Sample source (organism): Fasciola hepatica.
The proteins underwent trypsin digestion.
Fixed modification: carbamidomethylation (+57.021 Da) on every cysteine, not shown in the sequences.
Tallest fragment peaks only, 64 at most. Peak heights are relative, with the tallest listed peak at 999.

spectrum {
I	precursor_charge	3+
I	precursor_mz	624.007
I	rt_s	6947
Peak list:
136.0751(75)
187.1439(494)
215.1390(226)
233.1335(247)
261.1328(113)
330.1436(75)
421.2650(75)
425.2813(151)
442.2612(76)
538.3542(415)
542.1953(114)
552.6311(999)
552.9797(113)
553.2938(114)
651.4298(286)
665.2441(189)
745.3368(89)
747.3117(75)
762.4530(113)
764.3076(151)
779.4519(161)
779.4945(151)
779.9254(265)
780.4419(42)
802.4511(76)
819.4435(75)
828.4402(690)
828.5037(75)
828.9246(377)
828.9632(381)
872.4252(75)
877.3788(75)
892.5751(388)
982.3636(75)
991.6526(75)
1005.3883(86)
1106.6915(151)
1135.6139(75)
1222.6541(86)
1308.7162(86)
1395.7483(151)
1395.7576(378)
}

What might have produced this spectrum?
TLPYSSDDVIQILHIR
How sure: 0.99

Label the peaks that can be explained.
- 552.6311: y14^3
- 828.4402: y14^2
- 187.1439: a2
- 538.3542: y4
- 892.5751: y7
- 1395.7576: y12
- 651.4298: y5
- 779.9254: y13^2
- 215.1390: b2
- 665.2441: internal-PYSSDD
- 779.4945: y6
- 762.4530: y6-17
- 1308.7162: y11
- 136.0751: imm(Y)
- 819.4435: y14-18^2
- 991.6526: y8